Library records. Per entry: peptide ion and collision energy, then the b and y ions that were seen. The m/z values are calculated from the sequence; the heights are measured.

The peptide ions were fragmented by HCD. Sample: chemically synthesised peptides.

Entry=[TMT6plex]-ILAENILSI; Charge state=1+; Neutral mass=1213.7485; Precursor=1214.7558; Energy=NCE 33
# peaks
343.254 = 38 = b1
456.338 = 42 = b2
527.375 = 36 = b3
656.418 = 49 = b4
770.461 = 100 = b5
883.545 = 61 = b6
996.629 = 31 = b7
1083.661 = 13 = b8

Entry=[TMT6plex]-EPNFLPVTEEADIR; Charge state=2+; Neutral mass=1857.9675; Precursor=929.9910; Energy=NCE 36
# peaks
175.119 = 16 = y1
288.203 = 100 = y2
359.213 = 56 = b1
403.230 = 2 = y3
456.266 = 2 = b2
474.267 = 5 = y4
570.308 = 8 = b3
603.310 = 5 = y5
717.377 = 20 = b4
732.352 = 1 = y6
830.461 = 20 = b5
833.400 = 2 = y7
1026.582 = 2 = b7
1029.521 = 17 = y9
1142.605 = 3 = y10
1289.674 = 1 = y11
1500.769 = 5 = y13